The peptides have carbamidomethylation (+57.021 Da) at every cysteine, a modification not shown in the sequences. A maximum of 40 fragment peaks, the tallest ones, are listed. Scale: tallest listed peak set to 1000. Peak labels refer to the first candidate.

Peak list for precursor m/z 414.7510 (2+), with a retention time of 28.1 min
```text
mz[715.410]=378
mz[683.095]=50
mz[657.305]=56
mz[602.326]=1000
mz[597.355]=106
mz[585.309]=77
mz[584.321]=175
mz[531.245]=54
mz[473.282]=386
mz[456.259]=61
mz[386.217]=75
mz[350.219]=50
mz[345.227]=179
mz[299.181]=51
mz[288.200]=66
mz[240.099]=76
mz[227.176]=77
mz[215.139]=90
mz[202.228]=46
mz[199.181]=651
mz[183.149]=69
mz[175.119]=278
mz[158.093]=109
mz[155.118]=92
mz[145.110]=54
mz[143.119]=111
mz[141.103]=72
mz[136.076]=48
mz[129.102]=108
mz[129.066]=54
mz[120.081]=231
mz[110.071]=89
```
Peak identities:
y5 602.326
a2 199.181
y4 473.282
y6 715.410
y1 175.119
y3 345.227
y5-H2O 584.321
y1-NH3 158.093
b2 227.176
y2 288.200
y4-NH3 456.259
Peptide candidates:
  LLEQGLR	0.98
Mods: none
Chemical formula: C36H65N11O11
Monoisotopic mass: 827.4865 Da
Precursor error: +1.1 ppm
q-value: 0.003
Order not fixed by the main ion series: none

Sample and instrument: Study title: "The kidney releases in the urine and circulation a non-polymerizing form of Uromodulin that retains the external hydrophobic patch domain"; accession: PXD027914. Sample source (organism): Homo sapiens. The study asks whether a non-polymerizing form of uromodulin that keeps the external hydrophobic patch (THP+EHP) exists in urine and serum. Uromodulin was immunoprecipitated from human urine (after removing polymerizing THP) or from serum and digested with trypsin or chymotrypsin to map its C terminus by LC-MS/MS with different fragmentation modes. Experimental condition: material: urine; method: Orbitrap Exploris 480, FAIMS 3 compensation voltages, 180 min gradient. Protease for the digest: trypsin. The method of fragmentation was HCD.